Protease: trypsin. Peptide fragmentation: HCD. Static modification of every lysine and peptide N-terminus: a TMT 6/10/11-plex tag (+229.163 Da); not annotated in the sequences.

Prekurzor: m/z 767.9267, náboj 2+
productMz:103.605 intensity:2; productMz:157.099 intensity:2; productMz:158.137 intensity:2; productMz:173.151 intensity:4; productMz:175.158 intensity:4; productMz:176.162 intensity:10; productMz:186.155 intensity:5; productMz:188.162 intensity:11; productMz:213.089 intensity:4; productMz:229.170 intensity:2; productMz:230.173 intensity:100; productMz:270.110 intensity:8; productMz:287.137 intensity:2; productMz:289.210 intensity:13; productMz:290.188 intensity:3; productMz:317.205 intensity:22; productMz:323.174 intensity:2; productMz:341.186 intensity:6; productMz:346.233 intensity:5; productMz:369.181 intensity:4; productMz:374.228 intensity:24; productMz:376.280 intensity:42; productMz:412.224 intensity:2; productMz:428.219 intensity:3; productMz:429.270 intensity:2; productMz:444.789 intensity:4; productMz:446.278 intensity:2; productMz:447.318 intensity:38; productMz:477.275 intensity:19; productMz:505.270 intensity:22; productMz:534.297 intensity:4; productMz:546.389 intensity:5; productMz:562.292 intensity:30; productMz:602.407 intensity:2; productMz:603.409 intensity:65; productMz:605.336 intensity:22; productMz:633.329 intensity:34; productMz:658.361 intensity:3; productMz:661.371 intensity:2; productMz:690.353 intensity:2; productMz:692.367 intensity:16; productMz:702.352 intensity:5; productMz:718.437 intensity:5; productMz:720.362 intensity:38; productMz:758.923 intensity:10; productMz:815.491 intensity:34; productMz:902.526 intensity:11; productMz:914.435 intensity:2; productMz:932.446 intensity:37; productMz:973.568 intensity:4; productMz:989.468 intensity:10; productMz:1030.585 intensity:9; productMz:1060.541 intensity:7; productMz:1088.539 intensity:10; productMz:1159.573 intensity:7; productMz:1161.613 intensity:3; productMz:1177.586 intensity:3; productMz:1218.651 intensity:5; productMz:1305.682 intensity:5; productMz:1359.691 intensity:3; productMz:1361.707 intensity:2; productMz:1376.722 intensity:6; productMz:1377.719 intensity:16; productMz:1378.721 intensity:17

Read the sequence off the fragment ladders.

The precursor appears at m/z 767.9267 with charge 2+; its neutral mass is 1533.839 Da.

From a start of water plus a proton (19.018), the y ions read from the C-terminal end:
y1 376.280: +357.262 = K(+229.16)
y2 447.318: +71.038 = A
y3 546.389: +99.071 = V
y4 603.409: +57.020 = G
y5 718.437: +115.028 = D
y6 815.491: +97.054 = P
y7 902.526: +87.035 = S
y8 973.568: +71.042 = A
y9 1030.585: +57.017 = G
y11 1218.651: +188.066 = tentatively G + M, or S + T, order unknown
The whole peptide (MH+) lies 316.20 above the last y ion, matching S with the terminal +229.16

Reading the b ions from the N-terminus, with a proton (1.007) as the start:
b1 317.205: +316.198 = S with the terminal +229.16
b2 374.228: +57.023 = G
b3 505.270: +131.042 = M
b4 562.292: +57.022 = G
b5 633.329: +71.037 = A
b6 720.362: +87.033 = S
b8 932.446: +212.084 = tentatively D + P, order unknown
b9 989.468: +57.022 = G
b10 1088.539: +99.071 = V
b11 1159.573: +71.034 = A
Interval from the last b ion to the full peptide (MH+ less H2O): 357.26 = K(+229.16)

The matched peptide reads SGMGASPDGVAK and has a calculated mass of 1533.823 Da.

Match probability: 99%
Peak identities: internal GV at 157.099, internal PD at 213.089, tag ion at 230.173, internal PDG at 270.110, a1 at 289.210, b1 at 317.205, a2 at 346.233, internal PDGV at 369.181, b2 at 374.228, y1 at 376.280, y2 at 447.318, a3 at 477.275, b3 at 505.270, a4 at 534.297, y3 at 546.389, b4 at 562.292, y4 at 603.409, a5 at 605.336, b5 at 633.329, a6 at 692.367, b6-H2O at 702.352, y5 at 718.437, b6 at 720.362, precursor-H2O 2+ at 758.923, y6 at 815.491, y7 at 902.526, b8-H2O at 914.435, b8 at 932.446, y8 at 973.568, b9 at 989.468, y9 at 1030.585, a10 at 1060.541, b10 at 1088.539, b11 at 1159.573, y11 at 1218.651